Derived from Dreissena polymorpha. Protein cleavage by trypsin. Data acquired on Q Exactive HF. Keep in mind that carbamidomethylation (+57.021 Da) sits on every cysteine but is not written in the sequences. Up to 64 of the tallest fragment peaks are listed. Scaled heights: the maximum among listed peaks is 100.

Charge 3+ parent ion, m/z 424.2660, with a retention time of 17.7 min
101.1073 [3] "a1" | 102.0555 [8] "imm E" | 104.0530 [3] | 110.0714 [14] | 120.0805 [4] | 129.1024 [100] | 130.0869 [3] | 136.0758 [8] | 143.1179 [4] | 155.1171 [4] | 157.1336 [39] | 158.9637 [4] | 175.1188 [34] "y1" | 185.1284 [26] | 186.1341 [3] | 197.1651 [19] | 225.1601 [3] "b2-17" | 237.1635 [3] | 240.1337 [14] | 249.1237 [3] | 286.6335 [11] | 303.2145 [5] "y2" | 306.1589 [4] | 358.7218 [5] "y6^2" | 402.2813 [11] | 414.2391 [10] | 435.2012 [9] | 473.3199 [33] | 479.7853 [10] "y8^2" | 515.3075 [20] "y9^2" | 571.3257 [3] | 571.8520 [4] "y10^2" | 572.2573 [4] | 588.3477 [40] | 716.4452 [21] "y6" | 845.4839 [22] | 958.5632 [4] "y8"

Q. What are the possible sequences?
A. KIAELLNVSKR 0.98